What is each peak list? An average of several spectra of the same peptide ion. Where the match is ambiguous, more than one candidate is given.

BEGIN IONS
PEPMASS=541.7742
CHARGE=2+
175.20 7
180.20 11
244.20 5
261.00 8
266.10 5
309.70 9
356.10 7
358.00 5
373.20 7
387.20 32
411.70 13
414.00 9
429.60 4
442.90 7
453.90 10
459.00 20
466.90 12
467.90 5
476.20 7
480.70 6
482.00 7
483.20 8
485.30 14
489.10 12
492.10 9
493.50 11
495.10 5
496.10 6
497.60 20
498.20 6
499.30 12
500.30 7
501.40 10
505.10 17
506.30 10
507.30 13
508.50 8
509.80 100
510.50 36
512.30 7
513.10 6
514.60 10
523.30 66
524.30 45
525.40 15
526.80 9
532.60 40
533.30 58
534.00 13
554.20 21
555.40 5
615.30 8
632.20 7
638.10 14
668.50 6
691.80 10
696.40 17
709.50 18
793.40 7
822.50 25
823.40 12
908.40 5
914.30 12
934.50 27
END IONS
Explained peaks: y1 at 175.20, y3 at 387.20, y4 at 524.30, y6 at 709.50, y7 at 822.50, y7++ at 411.70, y8++ at 485.30, b6 at 696.40, b7 at 793.40, b8 at 908.40, y4-NH3 at 507.30, b3-H2O at 356.10, parent-H2O++ at 532.60, y4 iso1 at 525.40, y7 iso1 at 823.40
Proposed sequence: LM(+15.99)LANHPDR, high
Elemental formula: C45H75N15O14S
Calculated mass: 1081.5339 Da
Share of listed intensity explained: 28%
Protein: Mitochondrial import inner membrane translocase subunit tim14 (pam18, Q9UT37)
Location: 75-83

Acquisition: The sample was sourced from Schizosaccharomyces pombe. Fragment ions were generated by CID. The fragment scans are low resolution (about ±0.5 m/z).